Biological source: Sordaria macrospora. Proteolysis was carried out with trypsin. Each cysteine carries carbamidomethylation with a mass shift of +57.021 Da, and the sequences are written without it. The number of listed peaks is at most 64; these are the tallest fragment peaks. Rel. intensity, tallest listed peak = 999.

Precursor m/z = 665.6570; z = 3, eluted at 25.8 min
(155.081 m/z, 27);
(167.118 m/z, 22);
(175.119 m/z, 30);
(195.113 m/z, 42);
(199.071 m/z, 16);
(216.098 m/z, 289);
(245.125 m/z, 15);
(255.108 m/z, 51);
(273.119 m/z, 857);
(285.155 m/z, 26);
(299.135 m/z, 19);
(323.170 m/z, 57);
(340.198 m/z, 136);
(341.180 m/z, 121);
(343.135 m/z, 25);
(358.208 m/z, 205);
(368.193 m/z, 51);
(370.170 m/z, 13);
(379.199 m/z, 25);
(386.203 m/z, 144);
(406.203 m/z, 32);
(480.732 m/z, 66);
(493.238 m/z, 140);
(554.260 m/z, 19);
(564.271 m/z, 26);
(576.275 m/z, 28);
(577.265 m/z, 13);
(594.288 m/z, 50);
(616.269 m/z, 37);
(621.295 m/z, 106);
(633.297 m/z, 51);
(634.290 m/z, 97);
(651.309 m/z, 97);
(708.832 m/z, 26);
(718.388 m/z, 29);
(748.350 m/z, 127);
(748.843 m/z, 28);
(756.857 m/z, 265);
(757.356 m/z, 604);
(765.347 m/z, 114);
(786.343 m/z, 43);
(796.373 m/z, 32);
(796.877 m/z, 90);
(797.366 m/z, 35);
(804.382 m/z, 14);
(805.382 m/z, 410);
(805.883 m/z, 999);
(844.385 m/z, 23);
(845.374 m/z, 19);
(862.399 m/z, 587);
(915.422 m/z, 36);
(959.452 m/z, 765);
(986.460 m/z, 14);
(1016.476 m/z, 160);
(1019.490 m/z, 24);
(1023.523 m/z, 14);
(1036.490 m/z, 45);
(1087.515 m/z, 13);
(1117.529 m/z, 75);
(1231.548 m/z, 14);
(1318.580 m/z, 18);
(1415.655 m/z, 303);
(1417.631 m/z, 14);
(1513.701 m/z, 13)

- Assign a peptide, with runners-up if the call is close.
  TNGIPPPSNTGPPGSGASGSSR
Est. probability: 99%

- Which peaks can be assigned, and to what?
  internal-GP: 155.081
internal-PP-CO: 167.118
y1: 175.119
internal-PP: 195.113
b2-NH3: 199.071
b2: 216.098
a3: 245.125
b3-H2O: 255.108
b3: 273.119
internal-NGI: 285.155
internal-PSN: 299.135
a4: 358.208
b4-H2O: 368.193
internal-NTGP: 370.170
internal-PPPS: 379.199
b4: 386.203
y4: 406.203
y5: 493.238
internal-PPSNTG: 554.260
y6: 564.271
internal-PPPSNT: 594.288
y7: 621.295
y17++: 756.857
y9: 765.347
y18-H2O++: 796.373
y18++: 805.382
y10-H2O: 844.385
y10-NH3: 845.374
y10: 862.399
y11: 959.452
y12: 1016.476
y13: 1117.529
y16: 1415.655

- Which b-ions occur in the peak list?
  b2, b3 and b4.